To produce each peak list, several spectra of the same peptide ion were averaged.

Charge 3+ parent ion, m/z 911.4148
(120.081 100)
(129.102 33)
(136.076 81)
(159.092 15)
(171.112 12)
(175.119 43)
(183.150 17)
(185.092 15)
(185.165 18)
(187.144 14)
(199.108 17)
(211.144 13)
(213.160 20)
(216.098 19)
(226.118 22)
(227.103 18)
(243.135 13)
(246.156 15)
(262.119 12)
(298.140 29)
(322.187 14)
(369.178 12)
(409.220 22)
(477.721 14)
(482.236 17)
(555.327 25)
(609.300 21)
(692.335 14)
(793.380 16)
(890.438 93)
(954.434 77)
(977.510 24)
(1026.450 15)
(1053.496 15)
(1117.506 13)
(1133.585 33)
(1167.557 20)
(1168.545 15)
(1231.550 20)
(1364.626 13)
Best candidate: GGGNTIEYFVNTTFNYPTM[Oxidation]AEAYR (prob. 90%)
Mods: oxidation on M19; Chemical formula: C122H174N30O40S; Calculated monoisotopic mass: 2731.2224 Da; Share of listed intensity explained: 64%; Protein match: Soluble pyridine nucleotide transhydrogenase (sthA, P27306); Residues: 432-455; Taxon: Escherichia coli
Fragment ions:
m/z 175.119: y1
m/z 409.220: y3
m/z 609.300: y5
m/z 954.434: y8
m/z 477.721: y8++
m/z 1117.506: y9
m/z 1231.550: y10
m/z 692.335: y6-CH4SO
m/z 793.380: y7-CH4SO
m/z 890.438: y8-CH4SO
m/z 1053.496: y9-CH4SO
m/z 1167.557: y10-CH4SO
m/z 482.236: b6-H2O
m/z 171.112: int. PT-CO
m/z 199.108: int. PT
m/z 216.098: int. NT
m/z 243.135: int. IE
m/z 262.119: int. FN
m/z 120.081: immonium F
m/z 136.076: immonium Y
m/z 1168.545: y10-CH4SO 13C

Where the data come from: The sample originates from Escherichia coli. Precursors were fragmented using HCD.